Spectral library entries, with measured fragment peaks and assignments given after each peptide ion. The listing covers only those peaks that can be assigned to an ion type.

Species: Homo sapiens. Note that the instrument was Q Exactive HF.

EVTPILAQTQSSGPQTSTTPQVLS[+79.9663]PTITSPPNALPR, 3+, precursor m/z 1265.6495
101.072 64 imm. Q
102.056 37 a1
175.119 140 y1
183.149 116 internal PI-CO
198.124 37 internal PQ-CO
201.124 64 a2
211.144 88 internal PI
226.119 354 internal PQ
229.118 50 b2
255.146 37 y2-NH3
272.172 502 y2
294.182 47 internal TPI-H2O
309.156 45 internal PPN
312.155 50 b3-H2O
312.192 59 internal TPI
313.187 30 internal LAQ
324.228 96 internal PIL
325.187 247 internal PQV
327.167 58 internal PQT
330.165 44 b3
380.193 32 internal PPNA
382.724 62 y7++
383.193 66 internal TSPP
385.256 131 y3
395.266 75 internal PILA
409.208 37 b4-H2O
425.276 47 internal TPIL
426.235 36 y8++
438.271 62 internal PQVL
456.293 64 y4
493.277 55 internal PPNAL
512.309 40 a5
522.293 103 b5-H2O
523.324 54 internal PILAQ
540.303 70 b5
624.376 36 internal PILAQT
635.377 73 b6-H2O
653.386 106 b6
666.866 36 y13-H3PO4++
667.385 116 y6
706.414 49 b7-H2O
723.412 35 y14-H3PO4++
723.911 59 y14-H3PO4++ 13C
724.423 114 b7
747.415 48 y7-NH3
764.442 1000 y7
851.473 440 y8
885.501 322 y17-H3PO4++
934.489 86 y17++
952.522 658 y9
1065.605 120 y10
1081.587 38 b10
1166.652 62 y11
1221.653 33 y24-H3PO4++
1238.636 34 b12-NH3
1263.707 425 y12
1332.729 114 y13-H3PO4
1413.687 30 y13-NH3
1430.700 45 y13
1445.811 193 y14-H3PO4
1543.781 49 y14
1769.987 69 y17-H3PO4
P(correct): 99%